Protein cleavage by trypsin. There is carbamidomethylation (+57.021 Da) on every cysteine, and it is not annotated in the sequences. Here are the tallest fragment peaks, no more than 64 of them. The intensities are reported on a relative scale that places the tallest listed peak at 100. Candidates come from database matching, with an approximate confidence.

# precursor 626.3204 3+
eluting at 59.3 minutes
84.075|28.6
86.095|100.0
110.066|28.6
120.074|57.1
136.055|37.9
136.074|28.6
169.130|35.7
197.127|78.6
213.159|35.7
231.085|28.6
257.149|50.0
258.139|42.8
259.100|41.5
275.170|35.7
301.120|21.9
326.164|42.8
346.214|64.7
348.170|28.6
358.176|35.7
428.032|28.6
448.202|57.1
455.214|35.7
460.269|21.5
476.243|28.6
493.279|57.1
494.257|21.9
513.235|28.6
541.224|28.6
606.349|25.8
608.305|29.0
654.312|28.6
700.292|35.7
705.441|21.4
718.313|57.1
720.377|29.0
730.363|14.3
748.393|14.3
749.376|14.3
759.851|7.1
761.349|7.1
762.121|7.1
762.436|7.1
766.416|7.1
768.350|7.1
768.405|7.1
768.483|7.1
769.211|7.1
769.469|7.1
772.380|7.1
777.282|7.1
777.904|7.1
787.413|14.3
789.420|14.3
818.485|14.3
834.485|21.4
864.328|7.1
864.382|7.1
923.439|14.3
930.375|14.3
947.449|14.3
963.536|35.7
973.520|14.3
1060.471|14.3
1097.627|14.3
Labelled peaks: y2 at 275.170, y3 at 346.214, y4 at 493.279, y5 at 606.349, y6 at 705.441, y7 at 834.485, y8 at 963.536, b7 at 718.313, y2-17 at 258.139, y4-17 at 476.243, b6-64 at 541.224, b7-64 at 654.312, b7-18 at 700.292, internal-PVEE at 455.214, immonium L/I at 86.095
Assignment: GDM(ox)GVEIPVEEVIFAQK
Certainty: very high, 99%
Modified residues: oxidation on M3
Calculated mass: 1875.9288 Da
Matched intensity: 37%
Backbone bonds with an ion: 8 of 16
Order not shown by the fragments: G1-I7, P8-V9, Q16-K17